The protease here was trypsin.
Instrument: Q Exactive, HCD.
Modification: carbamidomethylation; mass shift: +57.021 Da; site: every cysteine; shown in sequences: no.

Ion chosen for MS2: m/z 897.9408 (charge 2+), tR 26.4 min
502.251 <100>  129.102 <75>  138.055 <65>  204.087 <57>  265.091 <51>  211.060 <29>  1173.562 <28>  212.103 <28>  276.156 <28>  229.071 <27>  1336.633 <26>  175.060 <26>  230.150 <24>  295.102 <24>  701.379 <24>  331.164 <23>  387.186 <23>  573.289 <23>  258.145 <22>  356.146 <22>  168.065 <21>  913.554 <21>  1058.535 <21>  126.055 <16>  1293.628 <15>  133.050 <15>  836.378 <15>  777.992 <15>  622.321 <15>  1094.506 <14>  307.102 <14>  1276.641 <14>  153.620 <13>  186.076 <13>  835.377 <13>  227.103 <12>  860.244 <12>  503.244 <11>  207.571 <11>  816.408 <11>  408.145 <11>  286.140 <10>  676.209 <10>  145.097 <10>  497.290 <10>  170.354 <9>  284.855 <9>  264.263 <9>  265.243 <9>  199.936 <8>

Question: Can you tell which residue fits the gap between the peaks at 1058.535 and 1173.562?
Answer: gap=115.027; residue=aspartate (D); residue mass=115.027

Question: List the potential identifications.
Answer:
* ASATKYDEIDKAPEEK, 0.99

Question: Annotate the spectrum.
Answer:
129.102 y1-H2O
212.103 b3-H2O
258.145 y2-H2O
276.156 y2
331.164 b4
356.146 int(PEE)
387.186 y3-H2O
502.251 y4
573.289 y5
622.321 b6
701.379 y6
816.408 y7
1058.535 y9
1094.506 b10
1173.562 y10
1293.628 b12
1336.633 y11

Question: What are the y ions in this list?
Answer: y2, y4, y5, y6, y7, y9, y10 and y11.

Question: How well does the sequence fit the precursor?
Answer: The expected m/z is 897.9414, making the error -0.7 ppm.

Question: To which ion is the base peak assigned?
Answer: The ion observed at m/z 502.251 is y4. It represents the last 4 residues (PEEK), charge 1+.

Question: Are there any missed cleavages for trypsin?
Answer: No cut occurred after K5 and K11, so the count is 2.